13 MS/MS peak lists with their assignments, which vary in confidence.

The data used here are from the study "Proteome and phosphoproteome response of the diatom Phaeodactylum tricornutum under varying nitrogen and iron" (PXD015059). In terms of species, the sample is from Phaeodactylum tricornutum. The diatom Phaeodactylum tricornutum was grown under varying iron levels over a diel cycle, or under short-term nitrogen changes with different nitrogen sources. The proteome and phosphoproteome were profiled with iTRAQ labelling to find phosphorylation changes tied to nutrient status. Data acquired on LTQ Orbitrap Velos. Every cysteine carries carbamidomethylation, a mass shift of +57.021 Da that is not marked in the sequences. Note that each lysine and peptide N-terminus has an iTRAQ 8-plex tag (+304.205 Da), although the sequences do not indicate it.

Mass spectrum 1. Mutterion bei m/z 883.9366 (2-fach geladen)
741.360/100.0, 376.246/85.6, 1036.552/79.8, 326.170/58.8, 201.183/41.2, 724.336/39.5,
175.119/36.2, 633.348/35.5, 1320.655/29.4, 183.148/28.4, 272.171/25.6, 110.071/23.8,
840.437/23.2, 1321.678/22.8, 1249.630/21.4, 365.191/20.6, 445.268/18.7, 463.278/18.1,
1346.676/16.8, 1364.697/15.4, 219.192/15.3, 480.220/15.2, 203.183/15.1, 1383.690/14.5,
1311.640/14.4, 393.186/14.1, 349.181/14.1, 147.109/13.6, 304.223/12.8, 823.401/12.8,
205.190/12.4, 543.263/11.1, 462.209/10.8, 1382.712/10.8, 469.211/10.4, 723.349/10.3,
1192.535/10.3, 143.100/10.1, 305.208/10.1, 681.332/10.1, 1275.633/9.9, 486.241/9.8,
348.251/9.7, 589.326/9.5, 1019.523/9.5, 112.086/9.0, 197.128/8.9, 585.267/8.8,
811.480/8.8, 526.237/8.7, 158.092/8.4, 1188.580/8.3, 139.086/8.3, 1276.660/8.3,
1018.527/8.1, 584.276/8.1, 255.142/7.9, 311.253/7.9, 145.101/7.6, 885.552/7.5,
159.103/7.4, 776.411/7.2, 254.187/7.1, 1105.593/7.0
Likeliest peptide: ASTS[Phospho]PVVPTGHSSR - good
Interpreted peaks: immonium H 110.071 | immonium R-17 112.086 | y1-17 158.092 | y1 175.119 | int. PV 197.128 | whole tag 305.208 | a1 348.251 | y3 349.181 | b1 376.246 | int. PTGH 393.186 | b2-18 445.268 | b2 463.278 | y4-17 469.211 | int. PTGHS 480.220 | y4 486.241 | y5-17 526.237 | y5 543.263 | b4-98 633.348 | y7-18 723.349 | y7-17 724.336 | y7 741.360 | y8-17 823.401 | y8 840.437 | y10-18 1018.527 | y10-17 1019.523 | y10 1036.552

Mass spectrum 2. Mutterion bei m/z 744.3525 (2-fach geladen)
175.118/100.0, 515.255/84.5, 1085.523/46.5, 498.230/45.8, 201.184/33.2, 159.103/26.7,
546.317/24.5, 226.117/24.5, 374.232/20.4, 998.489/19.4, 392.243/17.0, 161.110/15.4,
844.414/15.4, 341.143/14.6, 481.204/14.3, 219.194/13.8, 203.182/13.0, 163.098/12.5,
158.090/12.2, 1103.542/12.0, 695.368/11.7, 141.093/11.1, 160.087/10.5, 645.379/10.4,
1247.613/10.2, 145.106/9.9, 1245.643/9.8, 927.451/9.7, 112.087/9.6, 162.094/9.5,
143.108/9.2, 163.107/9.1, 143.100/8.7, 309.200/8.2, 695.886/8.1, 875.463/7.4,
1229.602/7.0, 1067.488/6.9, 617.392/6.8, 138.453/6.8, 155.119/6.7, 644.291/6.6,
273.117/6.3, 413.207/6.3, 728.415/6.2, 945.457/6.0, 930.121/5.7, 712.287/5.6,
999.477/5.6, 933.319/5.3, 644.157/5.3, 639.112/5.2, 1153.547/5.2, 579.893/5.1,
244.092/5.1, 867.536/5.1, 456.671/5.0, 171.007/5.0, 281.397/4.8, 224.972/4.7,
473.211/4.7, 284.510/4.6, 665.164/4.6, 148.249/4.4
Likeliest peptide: SAT[Phospho]VTEPQDR - good; or S[Phospho]ATVTEPQDR - speculative
Interpreted peaks (best match): immonium R-17 112.087 | y1-17 158.090 | y1 175.118 | int. PQ 226.117 | int. QD 244.092 | y2-17 273.117 | int. PQD 341.143 | b1 392.243 | y4-17 498.230 | y4 515.255 | b3-98 546.317 | b3 644.291 | b4-98 645.379 | precursor-98(2+) 695.368 | b5 844.414 | y8-98 927.451 | y9-98 998.489 | y9-98 isotope 999.477

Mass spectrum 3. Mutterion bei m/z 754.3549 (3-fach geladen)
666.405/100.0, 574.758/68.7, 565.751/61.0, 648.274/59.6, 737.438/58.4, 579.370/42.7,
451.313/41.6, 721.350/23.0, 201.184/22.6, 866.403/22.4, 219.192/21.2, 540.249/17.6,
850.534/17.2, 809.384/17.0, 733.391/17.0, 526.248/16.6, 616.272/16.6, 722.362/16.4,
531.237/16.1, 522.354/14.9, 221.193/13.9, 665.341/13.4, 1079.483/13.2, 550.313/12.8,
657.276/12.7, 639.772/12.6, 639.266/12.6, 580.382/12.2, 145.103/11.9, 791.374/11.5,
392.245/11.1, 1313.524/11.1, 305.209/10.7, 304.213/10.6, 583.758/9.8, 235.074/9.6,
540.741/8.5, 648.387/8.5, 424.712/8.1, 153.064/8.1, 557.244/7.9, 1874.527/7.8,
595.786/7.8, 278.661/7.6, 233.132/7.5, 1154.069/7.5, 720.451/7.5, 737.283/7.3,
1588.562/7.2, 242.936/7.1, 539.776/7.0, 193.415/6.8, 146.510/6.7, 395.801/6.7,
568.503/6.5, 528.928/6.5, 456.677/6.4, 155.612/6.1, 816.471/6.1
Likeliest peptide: SSADGSGGS[Phospho]SSM[Oxidation]LASGAK - tentative; or SSADGSGGSS[Phospho]SM[Oxidation]LASGAK - speculative
Interpreted peaks (best match): int. SM[Oxidation] 235.074 | whole tag 305.209 | b1 392.245 | y1 451.313 | y2 522.354 | b3 550.313 | y3 579.370 | y3 isotope 580.382 | y4-18 648.387 | b4 665.341 | y4 666.405 | y13-98(2+) 721.350 | b5 722.362 | y5 737.438 | b6-18 791.374 | b6 809.384 | y6 850.534 | b7 866.403 | b10-98 1079.483 | b12-98 1313.524

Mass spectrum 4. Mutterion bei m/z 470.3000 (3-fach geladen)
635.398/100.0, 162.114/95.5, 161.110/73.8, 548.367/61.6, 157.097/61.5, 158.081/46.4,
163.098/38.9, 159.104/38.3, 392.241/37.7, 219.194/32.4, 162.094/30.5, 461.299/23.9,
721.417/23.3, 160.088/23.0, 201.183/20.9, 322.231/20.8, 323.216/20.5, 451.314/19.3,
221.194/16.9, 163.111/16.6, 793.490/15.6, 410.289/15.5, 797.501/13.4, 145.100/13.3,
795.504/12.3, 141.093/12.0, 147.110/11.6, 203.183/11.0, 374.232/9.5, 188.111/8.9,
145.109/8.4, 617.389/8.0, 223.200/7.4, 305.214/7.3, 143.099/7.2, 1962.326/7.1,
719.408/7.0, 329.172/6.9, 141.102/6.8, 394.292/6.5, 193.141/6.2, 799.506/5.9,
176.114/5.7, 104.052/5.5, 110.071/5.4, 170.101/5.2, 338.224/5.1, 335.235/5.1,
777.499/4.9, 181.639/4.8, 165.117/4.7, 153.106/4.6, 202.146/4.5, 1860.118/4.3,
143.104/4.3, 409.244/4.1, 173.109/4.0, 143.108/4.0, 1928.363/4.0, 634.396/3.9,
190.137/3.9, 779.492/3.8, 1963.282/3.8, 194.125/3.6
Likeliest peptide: RSIP[Oxidation]SPK - good
Interpreted peaks: whole tag 305.214 | y1 451.314 | b1 461.299 | b2 548.367 | y3-18 617.389 | y3 635.398

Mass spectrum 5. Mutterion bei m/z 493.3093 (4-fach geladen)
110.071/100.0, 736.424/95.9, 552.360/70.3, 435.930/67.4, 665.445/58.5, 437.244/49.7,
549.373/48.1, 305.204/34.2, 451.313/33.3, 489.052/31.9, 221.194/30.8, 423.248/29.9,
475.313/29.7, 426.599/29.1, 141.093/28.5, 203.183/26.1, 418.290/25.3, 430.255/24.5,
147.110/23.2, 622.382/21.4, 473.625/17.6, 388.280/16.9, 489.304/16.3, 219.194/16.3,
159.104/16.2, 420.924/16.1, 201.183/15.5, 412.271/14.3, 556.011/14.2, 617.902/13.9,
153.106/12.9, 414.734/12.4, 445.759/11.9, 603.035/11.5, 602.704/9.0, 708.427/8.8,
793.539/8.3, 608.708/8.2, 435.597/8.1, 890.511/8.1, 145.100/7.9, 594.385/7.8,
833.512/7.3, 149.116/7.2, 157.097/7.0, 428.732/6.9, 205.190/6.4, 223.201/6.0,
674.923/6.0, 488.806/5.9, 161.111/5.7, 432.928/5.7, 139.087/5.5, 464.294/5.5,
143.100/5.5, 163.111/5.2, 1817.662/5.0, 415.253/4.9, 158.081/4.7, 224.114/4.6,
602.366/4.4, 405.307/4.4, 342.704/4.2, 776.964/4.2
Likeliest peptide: IGFNHKITK - firm
Interpreted peaks: immonium H 110.071 | whole tag 305.204 | y5(3+) 412.271 | b1 418.290 | b5-17(2+) 428.732 | b6(3+) 435.930 | b5(2+) 437.244 | y1 451.313 | b7(3+) 473.625 | b2 475.313 | precursor-18(4+) 488.806 | precursor-17(4+) 489.052 | precursor-17(4+) isotope 489.304 | y4(2+) 549.373 | y2 552.360 | a3 594.385 | y5(2+) 617.902 | b3 622.382 | y3 665.445 | y6(2+) 674.923 | a4 708.427 | b4 736.424 | y8(2+) 776.964

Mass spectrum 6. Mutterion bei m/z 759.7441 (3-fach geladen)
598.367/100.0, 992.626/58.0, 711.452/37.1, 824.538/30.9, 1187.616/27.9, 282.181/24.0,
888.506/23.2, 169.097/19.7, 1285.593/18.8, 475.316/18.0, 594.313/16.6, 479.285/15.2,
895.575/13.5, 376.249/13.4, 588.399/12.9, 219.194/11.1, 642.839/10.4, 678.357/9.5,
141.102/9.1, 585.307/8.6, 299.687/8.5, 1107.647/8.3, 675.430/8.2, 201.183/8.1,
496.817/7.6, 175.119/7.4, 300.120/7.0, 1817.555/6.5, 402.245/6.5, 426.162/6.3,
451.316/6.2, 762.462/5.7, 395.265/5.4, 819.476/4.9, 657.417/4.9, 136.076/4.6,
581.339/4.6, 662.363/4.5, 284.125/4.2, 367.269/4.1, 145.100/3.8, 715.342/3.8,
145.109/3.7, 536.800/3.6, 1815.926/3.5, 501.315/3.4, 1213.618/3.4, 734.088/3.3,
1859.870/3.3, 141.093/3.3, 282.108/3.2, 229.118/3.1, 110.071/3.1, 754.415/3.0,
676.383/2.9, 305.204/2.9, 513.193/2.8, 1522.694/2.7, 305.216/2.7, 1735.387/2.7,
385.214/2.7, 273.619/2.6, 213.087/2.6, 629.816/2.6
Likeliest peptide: AVLSSGS[Phospho]PSDPALLPVVQR - good; or AVLSSGSPS[Phospho]DPALLPVVQR - speculative
Interpreted peaks (best match): int. PA-28 141.102 | int. PA 169.097 | y1 175.119 | int. DP 213.087 | int. PSD-18 282.108 | int. PAL 282.181 | int. DPA 284.125 | y5(2+) 299.687 | int. PSD 300.120 | whole tag 305.216 | b1 376.249 | y3-17 385.214 | int. PALL 395.265 | y3 402.245 | b2 475.316 | y9(2+) 496.817 | y4 501.315 | y5-17 581.339 | b3 588.399 | y5 598.367 | b4-18 657.417 | b4 675.430 | y6 711.452 | b5 762.462 | b6 819.476 | y7 824.538 | b7-98 888.506 | y8 895.575 | y9 992.626 | y10 1107.647 | b10-98 1187.616 | b10 1285.593

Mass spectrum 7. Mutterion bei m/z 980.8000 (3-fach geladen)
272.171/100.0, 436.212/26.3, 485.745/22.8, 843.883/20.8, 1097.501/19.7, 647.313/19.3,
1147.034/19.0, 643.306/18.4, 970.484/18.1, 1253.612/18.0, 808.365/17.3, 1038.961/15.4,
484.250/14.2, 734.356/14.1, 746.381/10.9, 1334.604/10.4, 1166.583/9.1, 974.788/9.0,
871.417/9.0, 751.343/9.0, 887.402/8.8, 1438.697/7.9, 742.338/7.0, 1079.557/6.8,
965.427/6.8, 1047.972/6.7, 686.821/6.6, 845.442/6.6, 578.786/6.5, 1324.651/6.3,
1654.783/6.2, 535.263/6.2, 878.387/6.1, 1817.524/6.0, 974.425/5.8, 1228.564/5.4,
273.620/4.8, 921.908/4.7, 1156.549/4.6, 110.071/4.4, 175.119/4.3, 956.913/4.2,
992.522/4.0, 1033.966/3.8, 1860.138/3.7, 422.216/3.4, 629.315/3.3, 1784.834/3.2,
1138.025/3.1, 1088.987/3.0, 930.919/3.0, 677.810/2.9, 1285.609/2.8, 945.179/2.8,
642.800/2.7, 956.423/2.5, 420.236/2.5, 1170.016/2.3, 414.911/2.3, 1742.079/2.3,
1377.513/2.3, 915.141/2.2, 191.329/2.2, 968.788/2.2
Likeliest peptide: DDAQHVWESENASSSFVVYPDPR isolated at M+1 - firm
Interpreted peaks: immonium H 110.071 | y1 175.119 | y2 272.171 | b1 420.236 | b5(2+) 436.212 | y4 484.250 | b6(2+) 485.745 | b2 535.263 | b7(2+) 578.786 | b8(2+) 643.306 | y5 647.313 | b9-18(2+) 677.810 | b9(2+) 686.821 | b4 734.356 | b10-18(2+) 742.338 | y6 746.381 | b10(2+) 751.343 | b11(2+) 808.365 | b12(2+) 843.883 | y7 845.442 | b5 871.417 | b13-18(2+) 878.387 | b13(2+) 887.402 | b14-18(2+) 921.908 | b14(2+) 930.919 | b15-18(2+) 965.427 | b6 970.484 | b15(2+) 974.425 | precursor-17(3+) 974.788 | y8 992.522 | b16-18(2+) 1038.961 | b16(2+) 1047.972 | y9 1079.557 | b17-17(2+) 1088.987 | b17(2+) 1097.501 | b18-18(2+) 1138.025 | b18(2+) 1147.034 | b7 1156.549 | y10 1166.583 | b19(2+) 1228.564 | y11 1253.612 | b8 1285.609 | y12 1324.651 | b21(2+) 1334.604 | y13 1438.697 | y15 1654.783

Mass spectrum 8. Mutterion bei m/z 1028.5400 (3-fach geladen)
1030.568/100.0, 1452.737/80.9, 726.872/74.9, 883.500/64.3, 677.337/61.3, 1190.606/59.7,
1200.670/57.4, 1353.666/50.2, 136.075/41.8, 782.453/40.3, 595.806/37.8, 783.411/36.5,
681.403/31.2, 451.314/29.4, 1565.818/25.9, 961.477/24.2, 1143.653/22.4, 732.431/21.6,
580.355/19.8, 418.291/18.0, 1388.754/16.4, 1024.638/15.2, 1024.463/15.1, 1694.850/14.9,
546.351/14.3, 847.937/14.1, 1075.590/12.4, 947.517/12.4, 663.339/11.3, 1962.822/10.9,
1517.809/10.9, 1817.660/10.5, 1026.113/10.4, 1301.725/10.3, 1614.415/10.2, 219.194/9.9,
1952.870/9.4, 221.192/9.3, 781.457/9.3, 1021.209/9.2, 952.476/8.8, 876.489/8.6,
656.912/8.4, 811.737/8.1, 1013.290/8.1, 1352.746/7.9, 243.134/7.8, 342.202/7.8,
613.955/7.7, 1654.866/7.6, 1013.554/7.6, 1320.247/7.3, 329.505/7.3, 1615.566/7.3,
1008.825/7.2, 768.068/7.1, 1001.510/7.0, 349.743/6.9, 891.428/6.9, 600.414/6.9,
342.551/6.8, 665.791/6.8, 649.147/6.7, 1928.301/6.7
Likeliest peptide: IQWGSAGADYVIESTGIFTTTEK isolated at M+1 - firm
Interpreted peaks: immonium Y 136.075 | int. IE 243.134 | int. VIE 342.202 | b1 418.291 | y1 451.314 | b2 546.351 | y2 580.355 | y3 681.403 | b3 732.431 | y4 782.453 | b5 876.489 | y5 883.500 | b6 947.517 | y6-17 1013.554 | y6 1030.568 | b8 1075.590 | y7 1143.653 | b9 1190.606 | y8 1200.670 | y9 1301.725 | b10 1353.666 | y10 1388.754 | b11 1452.737 | y11 1517.809 | b12 1565.818 | b13 1694.850

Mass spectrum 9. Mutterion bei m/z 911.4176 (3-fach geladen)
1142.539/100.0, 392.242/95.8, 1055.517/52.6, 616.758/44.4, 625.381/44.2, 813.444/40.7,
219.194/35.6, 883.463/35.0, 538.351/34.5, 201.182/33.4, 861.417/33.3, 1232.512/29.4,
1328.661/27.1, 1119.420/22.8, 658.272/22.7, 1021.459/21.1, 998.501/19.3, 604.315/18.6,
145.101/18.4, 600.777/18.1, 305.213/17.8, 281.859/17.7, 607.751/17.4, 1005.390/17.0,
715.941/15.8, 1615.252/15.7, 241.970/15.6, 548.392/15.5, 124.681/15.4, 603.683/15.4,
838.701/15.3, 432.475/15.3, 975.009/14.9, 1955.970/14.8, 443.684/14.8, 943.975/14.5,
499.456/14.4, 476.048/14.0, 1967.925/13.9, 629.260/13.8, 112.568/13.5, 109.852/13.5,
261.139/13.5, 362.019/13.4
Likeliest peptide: SPDS[Phospho]SM[Oxidation]NITASVSGDEESSK - good
Interpreted peaks: whole tag 305.213 | b1 392.242 | y2 538.351 | b3 604.315 | y3 625.381 | y5 883.463 | y6 998.501 | b6 1005.390 | b7-98 1021.459 | y7 1055.517 | b7 1119.420 | y8 1142.539 | b8 1232.512 | y10 1328.661

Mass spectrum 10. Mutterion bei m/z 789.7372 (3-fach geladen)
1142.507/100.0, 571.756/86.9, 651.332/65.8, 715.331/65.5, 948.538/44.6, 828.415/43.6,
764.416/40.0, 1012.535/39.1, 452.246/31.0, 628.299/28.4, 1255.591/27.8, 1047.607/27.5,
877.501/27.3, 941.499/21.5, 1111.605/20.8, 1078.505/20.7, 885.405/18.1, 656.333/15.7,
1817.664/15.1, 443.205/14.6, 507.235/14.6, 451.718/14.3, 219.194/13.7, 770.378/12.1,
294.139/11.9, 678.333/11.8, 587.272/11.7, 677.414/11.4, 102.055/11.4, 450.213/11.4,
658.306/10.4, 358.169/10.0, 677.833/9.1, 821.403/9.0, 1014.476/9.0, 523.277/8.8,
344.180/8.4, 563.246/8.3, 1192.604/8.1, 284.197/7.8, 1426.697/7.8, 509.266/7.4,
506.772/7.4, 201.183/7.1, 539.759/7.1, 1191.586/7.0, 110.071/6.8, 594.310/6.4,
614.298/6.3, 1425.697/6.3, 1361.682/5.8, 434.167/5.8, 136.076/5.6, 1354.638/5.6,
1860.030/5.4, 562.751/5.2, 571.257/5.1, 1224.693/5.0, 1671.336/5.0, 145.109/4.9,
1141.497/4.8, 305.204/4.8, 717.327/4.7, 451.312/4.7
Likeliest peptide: M[Oxidation]GFNDQEIVALLGAHAM[Oxidation]GR isolated at M+1 - firm
Interpreted peaks: immonium E 102.055 | immonium H 110.071 | int. IVA 284.197 | y5(2+) 294.139 | y7(2+) 358.169 | int. GFND 434.167 | y4 450.213 | b1 452.246 | y10(2+) 506.772 | b2 509.266 | y5-64 523.277 | y5 587.272 | y6-64 594.310 | y7-64 651.332 | b3 656.333 | y6 658.306 | y7 715.331 | y8-64 764.416 | b4 770.378 | b5-64 821.403 | y8 828.415 | y9-64 877.501 | b5 885.405 | y9 941.499 | y10-64 948.538 | y10 1012.535 | y11-64 1047.607 | b7-64 1078.505 | y11 1111.605 | b7 1142.507 | b8-64 1191.586 | b8-64 isotope 1192.604 | y12 1224.693 | b8 1255.591 | b10-64 1361.682 | b10 1425.697 | b10 isotope 1426.697

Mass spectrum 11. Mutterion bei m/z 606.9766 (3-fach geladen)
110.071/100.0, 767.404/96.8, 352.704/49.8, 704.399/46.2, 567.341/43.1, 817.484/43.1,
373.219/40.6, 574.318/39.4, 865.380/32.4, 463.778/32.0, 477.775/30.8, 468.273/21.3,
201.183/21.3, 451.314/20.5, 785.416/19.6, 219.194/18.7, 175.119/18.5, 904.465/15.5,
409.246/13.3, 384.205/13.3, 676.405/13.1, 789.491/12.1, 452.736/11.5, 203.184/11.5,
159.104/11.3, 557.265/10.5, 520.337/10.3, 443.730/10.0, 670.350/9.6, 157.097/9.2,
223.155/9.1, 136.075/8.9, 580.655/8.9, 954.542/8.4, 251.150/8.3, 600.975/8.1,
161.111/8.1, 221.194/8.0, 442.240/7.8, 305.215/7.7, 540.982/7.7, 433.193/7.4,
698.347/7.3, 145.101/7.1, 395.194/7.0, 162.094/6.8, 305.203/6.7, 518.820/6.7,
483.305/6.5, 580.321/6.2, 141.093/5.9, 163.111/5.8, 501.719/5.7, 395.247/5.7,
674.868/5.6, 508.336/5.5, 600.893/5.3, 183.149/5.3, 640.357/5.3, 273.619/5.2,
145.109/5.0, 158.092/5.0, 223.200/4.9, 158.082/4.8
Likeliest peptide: YVHLHPLDS[Phospho]PTR - firm
Interpreted peaks: immonium H 110.071 | immonium Y 136.075 | y1-17 158.092 | y1 175.119 | int. HL-28 223.155 | int. HL 251.150 | whole tag 305.215 | b3(2+) 352.704 | y3 373.219 | y7-98(2+) 384.205 | b4(2+) 409.246 | y7(2+) 433.193 | y4-98 442.240 | y8-98(2+) 452.736 | b1 468.273 | b5(2+) 477.775 | y8(2+) 501.719 | y5-98 557.265 | b2 567.341 | precursor-98(3+) 574.318 | precursor-18(3+) 600.975 | b8(2+) 640.357 | y6-98 670.350 | b9-98(2+) 674.868 | a3 676.405 | b3 704.399 | y7-98 767.404 | a4 789.491 | b4 817.484 | y7 865.380 | y8-98 904.465 | b5 954.542

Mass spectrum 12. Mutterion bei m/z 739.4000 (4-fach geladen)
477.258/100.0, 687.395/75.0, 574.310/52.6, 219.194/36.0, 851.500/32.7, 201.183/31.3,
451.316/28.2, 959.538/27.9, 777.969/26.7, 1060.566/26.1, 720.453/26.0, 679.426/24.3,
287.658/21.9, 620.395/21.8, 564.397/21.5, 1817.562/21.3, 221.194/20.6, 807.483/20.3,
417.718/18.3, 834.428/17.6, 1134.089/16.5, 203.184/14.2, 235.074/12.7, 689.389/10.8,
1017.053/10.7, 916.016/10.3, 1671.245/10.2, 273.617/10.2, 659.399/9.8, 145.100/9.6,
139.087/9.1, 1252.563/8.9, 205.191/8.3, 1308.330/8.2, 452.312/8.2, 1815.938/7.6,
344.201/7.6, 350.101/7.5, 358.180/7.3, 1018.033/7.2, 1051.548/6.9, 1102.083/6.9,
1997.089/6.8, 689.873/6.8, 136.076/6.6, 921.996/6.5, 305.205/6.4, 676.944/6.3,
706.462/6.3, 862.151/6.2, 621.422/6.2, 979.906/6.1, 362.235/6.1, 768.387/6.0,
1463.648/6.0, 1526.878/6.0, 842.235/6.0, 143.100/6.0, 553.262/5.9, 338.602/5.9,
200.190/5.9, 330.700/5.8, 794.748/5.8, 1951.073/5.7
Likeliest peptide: GDPIM[Oxidation]SDSEFDSLKQDLK isolated at M+1 - firm
Interpreted peaks: int. M[Oxidation]S 235.074 | int. M[Oxidation]SD 350.101 | int. PIM[Oxidation] 358.180 | b1 362.235 | y1 451.316 | y1 isotope 452.312 | b2 477.258 | y2 564.397 | b3 574.310 | y5(2+) 620.395 | a4 659.399 | y6(2+) 676.944 | y3 679.426 | b4 687.395 | y7(2+) 720.453 | y8(2+) 777.969 | y4 807.483 | b5 834.428 | y9(2+) 851.500 | y10(2+) 916.016 | y11(2+) 959.538 | y12(2+) 1017.053 | y13-18(2+) 1051.548 | y13(2+) 1060.566 | y14-64(2+) 1102.083 | y14(2+) 1134.089 | b9 1252.563

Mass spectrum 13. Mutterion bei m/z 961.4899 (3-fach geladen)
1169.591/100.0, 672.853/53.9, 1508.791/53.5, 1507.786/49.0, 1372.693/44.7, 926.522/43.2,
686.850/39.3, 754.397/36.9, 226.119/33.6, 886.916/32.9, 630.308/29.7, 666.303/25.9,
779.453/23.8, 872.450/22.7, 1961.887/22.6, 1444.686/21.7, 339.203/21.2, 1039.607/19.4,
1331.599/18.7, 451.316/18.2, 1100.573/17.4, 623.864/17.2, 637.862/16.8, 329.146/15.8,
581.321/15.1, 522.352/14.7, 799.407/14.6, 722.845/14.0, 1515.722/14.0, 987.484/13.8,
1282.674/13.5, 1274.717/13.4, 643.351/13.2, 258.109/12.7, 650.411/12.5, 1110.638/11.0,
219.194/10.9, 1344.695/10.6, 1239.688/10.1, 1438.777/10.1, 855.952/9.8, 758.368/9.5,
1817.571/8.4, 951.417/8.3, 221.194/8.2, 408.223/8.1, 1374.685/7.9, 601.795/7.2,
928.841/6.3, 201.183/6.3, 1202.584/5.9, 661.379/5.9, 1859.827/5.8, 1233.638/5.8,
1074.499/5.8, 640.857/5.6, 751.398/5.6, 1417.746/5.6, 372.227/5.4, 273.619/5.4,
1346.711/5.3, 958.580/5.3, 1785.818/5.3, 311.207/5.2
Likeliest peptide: STS[Phospho]VLSDQEIAQEALFEQAK - tentative; or S[Phospho]TSVLSDQEIAQEALFEQAK - speculative; or ST[Phospho]SVLSDQEIAQEALFEQAK - speculative
Interpreted peaks (best match): int. AQE 329.146 | y1 451.316 | y2 522.352 | y3 650.411 | b4-98 661.379 | y4 779.453 | b5 872.450 | y5 926.522 | precursor-98(3+) 928.841 | y6 1039.607 | b7 1074.499 | y7 1110.638 | b9-98 1233.638 | y8 1239.688 | b9 1331.599 | b10-98 1346.711 | b11-98 1417.746 | y10 1438.777 | b10 1444.686 | b11 1515.722